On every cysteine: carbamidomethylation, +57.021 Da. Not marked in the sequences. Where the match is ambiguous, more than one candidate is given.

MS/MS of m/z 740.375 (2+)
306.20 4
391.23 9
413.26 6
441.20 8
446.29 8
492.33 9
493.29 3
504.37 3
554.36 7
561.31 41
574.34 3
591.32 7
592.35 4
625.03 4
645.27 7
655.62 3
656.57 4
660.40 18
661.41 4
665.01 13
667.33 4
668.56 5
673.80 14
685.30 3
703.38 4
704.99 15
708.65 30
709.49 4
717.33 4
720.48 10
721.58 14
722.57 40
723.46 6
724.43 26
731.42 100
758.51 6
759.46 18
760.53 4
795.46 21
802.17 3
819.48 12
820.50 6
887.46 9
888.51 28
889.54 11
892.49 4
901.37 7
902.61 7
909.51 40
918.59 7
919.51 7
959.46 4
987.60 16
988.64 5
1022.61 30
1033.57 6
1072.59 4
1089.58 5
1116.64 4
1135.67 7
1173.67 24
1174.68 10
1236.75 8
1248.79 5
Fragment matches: 391.23 = y3; 504.37 = y4; 561.31 = y5; 724.43 = y6; 795.46 = y7; 909.51 = y8; 1022.61 = y9; 1135.67 = y10; 1236.75 = y11; 685.30 = b6; 919.51 = b8; 1089.58 = b10; 892.49 = y8-NH3; 441.20 = b4-NH3; 554.36 = b5-NH3; 959.46 = b9-NH3; 1072.59 = b10-NH3; 1173.67 = b11-NH3; 731.42 = precursor-H2O 2+; 1174.68 = b11-NH3 13C
Best hit: QDTILNAYGLTRD, probability 99%
Modified residues: none
Calculated mass: 1478.7365 Da
Share of listed intensity explained: 47%
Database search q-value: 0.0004
Taxon: Staphylococcus aureus
Observed mass: 1478.735 Da
Order not shown by the fragments: Q1-D2, T11-D13

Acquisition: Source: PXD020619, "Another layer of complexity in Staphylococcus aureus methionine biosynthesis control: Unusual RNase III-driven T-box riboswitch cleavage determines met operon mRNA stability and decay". Source organism: Staphylococcus aureus subsp. aureus str. Newman. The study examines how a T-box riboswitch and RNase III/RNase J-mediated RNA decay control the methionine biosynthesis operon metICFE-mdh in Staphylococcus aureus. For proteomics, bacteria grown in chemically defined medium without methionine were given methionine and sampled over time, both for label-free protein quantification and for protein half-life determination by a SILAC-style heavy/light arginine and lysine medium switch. Digestion protease: trypsin. Fragmentation technique: CID. Fragment masses are of low resolution, good to about 0.5 m/z.